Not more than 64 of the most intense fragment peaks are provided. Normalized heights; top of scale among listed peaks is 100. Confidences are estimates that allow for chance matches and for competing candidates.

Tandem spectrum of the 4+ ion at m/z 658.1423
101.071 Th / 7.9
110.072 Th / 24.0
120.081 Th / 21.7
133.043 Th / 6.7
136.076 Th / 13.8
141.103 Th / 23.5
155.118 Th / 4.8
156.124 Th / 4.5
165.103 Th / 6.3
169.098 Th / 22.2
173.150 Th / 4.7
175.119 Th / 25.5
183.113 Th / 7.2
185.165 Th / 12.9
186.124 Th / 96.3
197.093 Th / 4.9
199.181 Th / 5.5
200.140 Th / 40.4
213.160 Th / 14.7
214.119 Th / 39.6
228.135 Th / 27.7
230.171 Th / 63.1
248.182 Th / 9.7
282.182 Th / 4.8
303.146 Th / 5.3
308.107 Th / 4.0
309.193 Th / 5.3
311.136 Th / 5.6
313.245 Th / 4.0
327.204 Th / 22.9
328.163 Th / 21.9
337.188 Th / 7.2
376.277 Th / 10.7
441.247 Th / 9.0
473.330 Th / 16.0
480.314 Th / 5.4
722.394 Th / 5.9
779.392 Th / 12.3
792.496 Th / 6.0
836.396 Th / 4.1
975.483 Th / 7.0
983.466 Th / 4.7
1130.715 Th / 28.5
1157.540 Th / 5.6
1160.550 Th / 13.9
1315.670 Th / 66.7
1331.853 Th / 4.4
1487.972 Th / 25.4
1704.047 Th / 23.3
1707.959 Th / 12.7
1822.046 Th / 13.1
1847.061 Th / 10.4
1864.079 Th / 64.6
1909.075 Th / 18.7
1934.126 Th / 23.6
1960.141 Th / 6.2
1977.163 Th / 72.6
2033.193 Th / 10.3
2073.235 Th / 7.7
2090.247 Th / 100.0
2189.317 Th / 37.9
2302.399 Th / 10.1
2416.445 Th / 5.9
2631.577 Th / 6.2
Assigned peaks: imm C(cam) at 133.043, y1 at 175.119, internal LV-CO at 185.165, a2 at 186.124, b2-NH3 at 197.093, internal NL-CO at 200.140, internal LV at 213.160, b2 at 214.119, internal NL at 228.135, whole tag at 230.171, b3-NH3 at 311.136, internal VNL at 327.204, b3 at 328.163, b4 at 441.247, y8 at 1130.715, y9 at 1487.972, y11 at 1704.047, y12-NH3 at 1847.061, y12 at 1864.079, y13-NH3 at 1960.141, y13 at 1977.163, y14-NH3 at 2073.235, y14 at 2090.247, y15 at 2189.317, y16 at 2302.399, y17 at 2416.445
Hits:
#1 NVNLVLLC(+57.02)SEK(+229.16)PSK(+229.16)TLLSR [99%]
Modifications: carbamidomethylation on C8, a TMT 6/10/11-plex tag on K11 and a TMT 6/10/11-plex tag on K14; Elemental formula: C110[13C]8H207N29[15N]2O33S; Theoretical neutral mass: 2628.5402 Da; Precursor mass error: -0.1 ppm; Bond coverage: 10 of 18; Source protein: Zinc finger RNA-binding protein (ZFR, Q96KR1); Protein's organism: Homo sapiens; Measured neutral mass: 2628.540 Da; Residues the ladder does not order: N1-V2, S9-E10, P12-S18

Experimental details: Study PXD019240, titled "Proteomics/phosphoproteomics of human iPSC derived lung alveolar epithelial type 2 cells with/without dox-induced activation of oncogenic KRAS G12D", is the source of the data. The sample material stems from Homo sapiens. Sample conditions: strain: iPSC line with NKX2-1 GFP and SFTPC tdTomato reporters; material: iPSC-derived alveolar epithelial type 2 cells; genotype: doxycycline-inducible KRAS G12D in AAVS1; extract: whole proteome; tmt mix: doxycycline vs vehicle. Protease for the digest: trypsin. The spectra were recorded on Q Exactive HF-X. Charge deconvolution was applied to those fragments whose charge was readable.